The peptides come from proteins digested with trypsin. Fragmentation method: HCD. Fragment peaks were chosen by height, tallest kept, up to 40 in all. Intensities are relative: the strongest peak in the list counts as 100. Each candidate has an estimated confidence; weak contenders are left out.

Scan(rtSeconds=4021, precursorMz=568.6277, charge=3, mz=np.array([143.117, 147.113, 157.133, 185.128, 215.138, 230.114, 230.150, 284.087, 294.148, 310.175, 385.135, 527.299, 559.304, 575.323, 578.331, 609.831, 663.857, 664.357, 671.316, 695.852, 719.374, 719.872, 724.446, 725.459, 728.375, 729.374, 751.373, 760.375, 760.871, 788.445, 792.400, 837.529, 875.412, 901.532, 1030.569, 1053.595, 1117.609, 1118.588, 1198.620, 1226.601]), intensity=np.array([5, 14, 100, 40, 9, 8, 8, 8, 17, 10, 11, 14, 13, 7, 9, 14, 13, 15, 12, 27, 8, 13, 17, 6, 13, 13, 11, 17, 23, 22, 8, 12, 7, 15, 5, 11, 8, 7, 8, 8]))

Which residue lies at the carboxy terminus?
Lysine (K)

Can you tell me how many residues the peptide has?
The peptide is 16 residues long.

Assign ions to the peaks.
y1 (147.113), a2 (157.133), b2 (185.128), y2-CH4SO (230.150), y2 (294.148), y10++ (559.304), y5 (575.323), y11++ (609.831), y13-CH4SO++ (663.857), y13-CH4SO++ isotope (664.357), y13++ (695.852), y7-CH4SO (724.446), y14-CH4SO++ (728.375), y14-H2O++ (751.373), y14++ (760.375), y14++ isotope (760.871), y7 (788.445), y8-CH4SO (837.529), y8 (901.532), y9 (1030.569), y10 (1117.609), b12 (1226.601)

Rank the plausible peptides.
* ALEGDTSEIGRPAIM[Oxidation]K [99%]

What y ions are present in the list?
y1, y2, y5, y7, y8, y9, y10, y11, y13 and y14.

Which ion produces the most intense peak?
m/z 157.133 represents a2, namely the first 2 residues (AL), charge 1+, minus CO.

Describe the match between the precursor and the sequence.
theoretical_mz=568.6259; error=+3.1 ppm.